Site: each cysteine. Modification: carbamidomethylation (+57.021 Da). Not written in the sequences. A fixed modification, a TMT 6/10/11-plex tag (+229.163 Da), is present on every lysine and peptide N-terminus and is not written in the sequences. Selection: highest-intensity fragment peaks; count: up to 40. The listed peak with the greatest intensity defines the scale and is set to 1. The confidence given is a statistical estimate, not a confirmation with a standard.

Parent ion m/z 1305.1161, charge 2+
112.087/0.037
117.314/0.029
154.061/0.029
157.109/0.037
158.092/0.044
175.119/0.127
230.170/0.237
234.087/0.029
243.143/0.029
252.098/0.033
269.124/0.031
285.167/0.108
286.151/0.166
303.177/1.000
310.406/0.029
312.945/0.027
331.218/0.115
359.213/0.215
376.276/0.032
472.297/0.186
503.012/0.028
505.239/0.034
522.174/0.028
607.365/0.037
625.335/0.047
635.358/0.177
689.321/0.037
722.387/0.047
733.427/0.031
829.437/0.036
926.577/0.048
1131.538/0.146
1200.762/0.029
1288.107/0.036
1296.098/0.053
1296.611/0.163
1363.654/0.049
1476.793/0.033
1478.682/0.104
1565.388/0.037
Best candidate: ELYSPSGERDDAGQVSPSSDQR
Estimated confidence: 90%
Not ruled out: nothing close
Elemental formula: C104[13C]4H170N31[15N]O43
Calculated monoisotopic mass: 2608.2204 Da
Backbone bonds with an ion: 9 of 21
Protein match: Synemin (Synm, Q70IV5)
Position in protein: 1072-1093
Taxon: Mus musculus
Annotation: 175.119 [y1]; 303.177 [y2]; 505.239 [y4]; 689.321 [y6]; 1131.538 [y11]; 359.213 [b1]; 472.297 [b2]; 635.358 [b3]; 722.387 [b4]; 1478.682 [b11]; 157.109 [y1-H2O]; 158.092 [y1-NH3]; 285.167 [y2-H2O]; 286.151 [y2-NH3]; 331.218 [a1]; 607.365 [a3]; 1296.611 [parent-NH3++]; 112.087 [imm R-NH3]; 230.170 [cleaved tag]

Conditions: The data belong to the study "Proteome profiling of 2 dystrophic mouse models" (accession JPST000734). In terms of species, the sample is from Mus musculus. Experimental condition: strain: C57BL/6 background; material: tibialis anterior muscle; health: mixed: healthy and Duchenne muscular dystrophy models; time: 16 weeks of age; multiplexed genotypes: wild type, mdx, mdx52 (3 mice each); fraction: IEF fraction 15. Digest: trypsin. Instrument: Q Exactive (fragmentation by HCD).